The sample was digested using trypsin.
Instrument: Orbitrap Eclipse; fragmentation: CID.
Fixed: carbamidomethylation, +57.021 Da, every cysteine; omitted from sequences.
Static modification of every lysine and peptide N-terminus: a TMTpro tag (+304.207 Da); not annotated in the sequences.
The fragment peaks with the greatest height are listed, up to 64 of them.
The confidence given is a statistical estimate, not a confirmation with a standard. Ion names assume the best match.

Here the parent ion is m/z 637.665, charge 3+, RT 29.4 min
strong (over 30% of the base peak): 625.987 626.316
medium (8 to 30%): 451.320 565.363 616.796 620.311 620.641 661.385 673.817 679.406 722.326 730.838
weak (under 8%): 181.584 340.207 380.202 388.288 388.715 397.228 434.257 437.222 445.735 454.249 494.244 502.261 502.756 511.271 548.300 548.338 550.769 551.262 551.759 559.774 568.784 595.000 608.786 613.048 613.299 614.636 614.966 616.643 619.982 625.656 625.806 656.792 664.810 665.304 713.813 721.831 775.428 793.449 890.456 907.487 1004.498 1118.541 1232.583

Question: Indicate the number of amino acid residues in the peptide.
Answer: It contains 11 residues.

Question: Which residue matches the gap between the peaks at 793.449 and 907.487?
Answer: Between the peaks lies a gap of 114.038, matching asparagine (N), for which the residue mass is 114.043.

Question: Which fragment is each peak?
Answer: 340.207 -> y3++, 388.715 -> y4-NH3++, 397.228 -> y4++, 434.257 -> b1+, 445.735 -> y5-NH3++, 451.320 -> y1+, 454.249 -> y5++, 502.756 -> y6-NH3++, 511.271 -> y6++, 548.300 -> b2+, 548.338 -> y2-NH3+, 559.774 -> y7-H2O++, 565.363 -> y2+, 568.784 -> y7++, 616.796 -> y8-H2O++, 625.806 -> y8++, 661.385 -> b3+, 679.406 -> y3+, 775.428 -> b4+, 793.449 -> y4+, 890.456 -> b5+, 907.487 -> y5+, 1004.498 -> b6+, 1118.541 -> b7+, 1232.583 -> b8+

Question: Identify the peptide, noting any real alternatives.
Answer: ENINDNNNNNK (prob. 99%)

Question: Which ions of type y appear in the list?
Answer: y1, y2, y3, y4, y5, y6, y7 and y8.